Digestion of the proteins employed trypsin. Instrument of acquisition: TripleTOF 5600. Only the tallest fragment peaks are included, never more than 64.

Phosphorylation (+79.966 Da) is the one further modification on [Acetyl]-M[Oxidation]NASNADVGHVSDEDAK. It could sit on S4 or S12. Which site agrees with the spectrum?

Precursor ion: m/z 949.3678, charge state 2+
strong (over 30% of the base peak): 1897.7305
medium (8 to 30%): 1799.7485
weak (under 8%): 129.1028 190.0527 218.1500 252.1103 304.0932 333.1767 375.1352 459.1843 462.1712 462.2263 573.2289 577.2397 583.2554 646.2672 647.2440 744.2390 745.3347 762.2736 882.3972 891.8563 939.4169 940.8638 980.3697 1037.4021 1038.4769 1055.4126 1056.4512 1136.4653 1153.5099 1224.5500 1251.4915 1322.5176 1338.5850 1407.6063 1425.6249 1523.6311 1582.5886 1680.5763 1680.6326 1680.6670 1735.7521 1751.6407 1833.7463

Site = S12; peptide = [Acetyl]-M[Oxidation]NASNADVGHVS[Phospho]DEDAK. When tested against y6+ at 744.2390, b7+ at 762.2736 and y11+ at 1251.4915, the placement at S12 holds and the placement at S4 does not.

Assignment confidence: very high, 99%
Fragment matches:
y1-H2O+ 129.1028
b1+ 190.0527
y2+ 218.1500
b2+ 304.0932
y3+ 333.1767
b3+ 375.1352
b4+ 462.1712
y4+ 462.2263
y5+ 577.2397
y6-H3PO4+ 646.2672
b6+ 647.2440
y6+ 744.2390
y7-H3PO4+ 745.3347
b7+ 762.2736
y8-H3PO4+ 882.3972
y9-H3PO4+ 939.4169
precursor-NH3++ 940.8638
y8+ 980.3697
y9+ 1037.4021
y10-H3PO4+ 1038.4769
b10+ 1055.4126
y10+ 1136.4653
y11-H3PO4+ 1153.5099
y12-H3PO4+ 1224.5500
y11+ 1251.4915
y12+ 1322.5176
y13-H3PO4+ 1338.5850
y14-H3PO4+ 1425.6249
y14+ 1523.6311
b15-H3PO4+ 1582.5886
b15+ 1680.5763
b16+ 1751.6407
precursor+ 1897.7305